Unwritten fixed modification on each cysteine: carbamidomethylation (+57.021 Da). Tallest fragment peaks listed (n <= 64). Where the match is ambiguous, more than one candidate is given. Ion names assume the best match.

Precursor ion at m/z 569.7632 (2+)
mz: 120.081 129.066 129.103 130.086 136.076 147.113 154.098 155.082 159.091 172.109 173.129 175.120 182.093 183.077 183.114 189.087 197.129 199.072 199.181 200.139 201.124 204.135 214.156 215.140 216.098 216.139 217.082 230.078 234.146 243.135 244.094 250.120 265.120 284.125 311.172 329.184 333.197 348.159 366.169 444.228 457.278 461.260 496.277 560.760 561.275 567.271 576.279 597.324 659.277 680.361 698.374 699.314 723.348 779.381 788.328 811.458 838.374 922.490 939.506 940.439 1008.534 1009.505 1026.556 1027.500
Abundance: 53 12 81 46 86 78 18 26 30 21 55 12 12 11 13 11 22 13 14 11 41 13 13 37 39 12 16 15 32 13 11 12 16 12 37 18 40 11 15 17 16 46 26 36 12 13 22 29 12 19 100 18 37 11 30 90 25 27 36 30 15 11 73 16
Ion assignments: 147.113 [y1 +K]; 333.197 [y2 +W]; 576.279 [y4 +NE]; 723.348 [y5 +F]; 838.374 [y6 +D]; 129.103 [y1-H2O]; 130.086 [y1-NH3]; 444.228 [y3-H2O]; 182.093 [b2-H2O]; 183.077 [b2-NH3]; 284.125 [b3-NH3]; 659.277 [b6-H2O]; 788.328 [b7-H2O]; 172.109 [a2]; 560.760 [prec-H2O++]; 120.081 [immonium F]; 159.091 [immonium W]
Top candidate: QATDFNEWK [very strong, 99%]
Modifications: none
Molecular formula: C51H71N13O17
Matched intensity: 31%
Bond coverage: 5 of 8
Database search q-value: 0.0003
Apparently also in the isolation window: ISQITTYVSK/2 at m/z 570.32, with 201.124 [b2]; 234.146 [y2]; 329.184 [b3]; 496.277 [y4]; 597.324 [y5]; 698.374 [y6]; 811.458 [y7]; 1026.556 [y9]

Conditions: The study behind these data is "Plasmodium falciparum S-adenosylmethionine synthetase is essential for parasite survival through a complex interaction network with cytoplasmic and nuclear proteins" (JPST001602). Enzyme: trypsin. Fragmented using HCD.